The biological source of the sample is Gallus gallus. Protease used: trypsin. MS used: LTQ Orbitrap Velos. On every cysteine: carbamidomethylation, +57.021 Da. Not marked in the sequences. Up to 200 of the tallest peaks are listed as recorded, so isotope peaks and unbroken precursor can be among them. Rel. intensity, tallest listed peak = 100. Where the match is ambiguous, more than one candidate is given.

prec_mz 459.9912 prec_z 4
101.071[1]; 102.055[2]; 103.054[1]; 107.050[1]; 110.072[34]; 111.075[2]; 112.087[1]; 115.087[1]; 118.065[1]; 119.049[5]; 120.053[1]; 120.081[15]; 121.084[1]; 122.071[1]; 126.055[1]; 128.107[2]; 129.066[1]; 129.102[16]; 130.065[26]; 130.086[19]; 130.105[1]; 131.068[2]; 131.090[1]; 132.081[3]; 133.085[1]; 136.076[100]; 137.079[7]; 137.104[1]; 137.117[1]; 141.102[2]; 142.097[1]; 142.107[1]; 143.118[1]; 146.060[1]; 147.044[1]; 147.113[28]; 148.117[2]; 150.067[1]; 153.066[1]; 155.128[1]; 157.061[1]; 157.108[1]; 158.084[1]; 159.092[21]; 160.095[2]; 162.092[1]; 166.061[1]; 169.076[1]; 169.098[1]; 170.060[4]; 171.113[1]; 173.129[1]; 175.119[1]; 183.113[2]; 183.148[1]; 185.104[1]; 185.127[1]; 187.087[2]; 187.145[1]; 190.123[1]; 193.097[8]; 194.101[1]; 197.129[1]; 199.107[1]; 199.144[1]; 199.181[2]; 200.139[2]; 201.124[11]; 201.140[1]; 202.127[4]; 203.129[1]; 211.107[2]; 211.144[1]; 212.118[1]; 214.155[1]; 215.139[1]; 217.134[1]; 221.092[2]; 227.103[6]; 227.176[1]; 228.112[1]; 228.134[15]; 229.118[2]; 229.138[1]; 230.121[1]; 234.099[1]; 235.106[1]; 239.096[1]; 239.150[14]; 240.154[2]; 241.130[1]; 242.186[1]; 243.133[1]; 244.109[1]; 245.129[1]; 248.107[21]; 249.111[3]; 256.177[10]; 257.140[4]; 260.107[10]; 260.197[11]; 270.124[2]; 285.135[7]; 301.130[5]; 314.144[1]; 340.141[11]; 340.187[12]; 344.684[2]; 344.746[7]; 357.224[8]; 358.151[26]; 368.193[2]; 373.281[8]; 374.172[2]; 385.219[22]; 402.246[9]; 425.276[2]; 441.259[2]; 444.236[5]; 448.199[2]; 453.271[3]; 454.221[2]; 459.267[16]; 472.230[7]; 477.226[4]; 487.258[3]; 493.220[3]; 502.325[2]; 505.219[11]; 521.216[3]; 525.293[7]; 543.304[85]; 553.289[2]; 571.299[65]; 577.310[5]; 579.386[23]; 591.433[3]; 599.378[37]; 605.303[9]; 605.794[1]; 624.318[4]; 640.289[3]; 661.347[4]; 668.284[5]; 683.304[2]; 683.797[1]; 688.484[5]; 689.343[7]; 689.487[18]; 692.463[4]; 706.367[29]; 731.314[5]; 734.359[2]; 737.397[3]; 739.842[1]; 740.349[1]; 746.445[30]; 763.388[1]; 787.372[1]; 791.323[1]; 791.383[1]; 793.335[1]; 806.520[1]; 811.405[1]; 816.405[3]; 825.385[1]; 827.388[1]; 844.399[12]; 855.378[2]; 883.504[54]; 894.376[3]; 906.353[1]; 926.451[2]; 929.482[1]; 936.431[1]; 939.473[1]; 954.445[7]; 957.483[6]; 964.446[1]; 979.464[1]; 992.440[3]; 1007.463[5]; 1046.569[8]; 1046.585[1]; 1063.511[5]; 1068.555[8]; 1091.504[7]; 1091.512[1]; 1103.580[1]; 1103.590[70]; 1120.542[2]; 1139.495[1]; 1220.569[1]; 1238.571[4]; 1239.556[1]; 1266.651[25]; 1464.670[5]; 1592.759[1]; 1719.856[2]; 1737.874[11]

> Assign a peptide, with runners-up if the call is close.
VREWYGYHFPELIK (99%)

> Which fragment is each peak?
y1 = 147.113, y2 = 260.197, y3 = 373.281, y3++ = 187.145, y4 = 502.325, y5 = 599.378, y6 = 746.445, y7 = 883.504, y8 = 1046.569, y9 = 1103.590, y10 = 1266.651, y13 = 1737.874, b2 = 256.177, b3 = 385.219, b4 = 571.299, b5 = 734.359, b6 = 791.383, b7 = 954.445, b8 = 1091.504, b9 = 1238.571, b11 = 1464.670, y1-H2O = 129.102, y1-NH3 = 130.086, y2-H2O = 242.186, y13-H2O = 1719.856, b2-NH3 = 239.150, b2-NH3++ = 120.081, b3-NH3 = 368.193, b4-H2O = 553.289, b7-H2O = 936.431, b9-H2O = 1220.569, a3 = 357.224, a4 = 543.304, a5 = 706.367, a6 = 763.388, a7 = 926.451, a8 = 1063.511, internal YG-CO = 193.097, internal PE-CO = 199.107, internal LI-CO = 199.181, internal EL-CO = 215.139, internal FP-CO = 217.134, internal YG = 221.092, internal PE = 227.103, internal LI = 227.176, internal EL = 243.133, internal FP = 245.129, internal HF-CO = 257.140, internal HF = 285.135, internal YH = 301.130, internal PEL = 340.187, internal GYH = 358.151, internal FPE = 374.172, internal YHF = 448.199, internal PELI = 453.271, internal REW-H2O = 454.221, internal REW = 472.230, internal FPEL = 487.258, internal GYHF = 505.219, internal YGYH = 521.216, imm E = 102.055, imm H = 110.072, imm R-NH3 = 112.087, imm Y = 136.076, imm W = 159.092, imm H isotope = 111.075, y1-H2O isotope = 130.105, y1-NH3 isotope = 131.090, imm Y isotope = 137.079, y1 isotope = 148.117, imm W isotope = 160.095, internal YG-CO isotope = 194.101, b2-NH3 isotope = 240.154

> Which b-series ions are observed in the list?
b2, b3, b4, b5, b6, b7, b8, b9 and b11.

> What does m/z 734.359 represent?
m/z 734.359 = b5; the first 5 residues (VREWY), charge 1+.

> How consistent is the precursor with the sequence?
With a calculated m/z of 459.9912, the error comes to -0.1 ppm.